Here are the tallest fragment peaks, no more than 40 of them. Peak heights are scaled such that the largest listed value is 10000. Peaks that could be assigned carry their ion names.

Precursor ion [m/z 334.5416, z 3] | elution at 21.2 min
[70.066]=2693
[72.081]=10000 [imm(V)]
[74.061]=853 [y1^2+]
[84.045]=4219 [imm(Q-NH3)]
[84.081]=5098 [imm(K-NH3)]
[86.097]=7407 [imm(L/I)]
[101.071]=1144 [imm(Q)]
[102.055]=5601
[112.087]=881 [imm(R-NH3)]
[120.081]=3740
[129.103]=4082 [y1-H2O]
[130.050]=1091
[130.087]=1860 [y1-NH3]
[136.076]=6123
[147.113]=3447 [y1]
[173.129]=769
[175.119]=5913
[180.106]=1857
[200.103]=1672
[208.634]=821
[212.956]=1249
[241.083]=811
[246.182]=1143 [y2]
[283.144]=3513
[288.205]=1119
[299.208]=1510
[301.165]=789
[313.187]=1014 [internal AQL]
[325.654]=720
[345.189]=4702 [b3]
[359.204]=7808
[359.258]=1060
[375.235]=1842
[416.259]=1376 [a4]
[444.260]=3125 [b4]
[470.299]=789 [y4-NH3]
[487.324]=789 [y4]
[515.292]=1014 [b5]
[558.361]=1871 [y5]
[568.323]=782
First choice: RSTVAQLVK [near certain]
Modifications: none
Formula: C43H80N14O13
Calculated monoisotopic mass: 1000.6029 Da
Mass error: +0.0 ppm
Bonds covered: 5 of 8
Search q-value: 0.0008
Protein: ATP synthase F(1) complex subunit alpha, mitochondrial (ATP5F1A, P19483)
Position in protein: 253-261
Neutral mass: 1000.603 Da
Order not fixed by the main ion series: R1-T3, Q6-L7

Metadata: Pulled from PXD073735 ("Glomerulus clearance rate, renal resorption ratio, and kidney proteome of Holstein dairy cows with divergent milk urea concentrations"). The sample analysed here came from Bos taurus. The sample was digested using trypsin. Instrument: Q Exactive HF.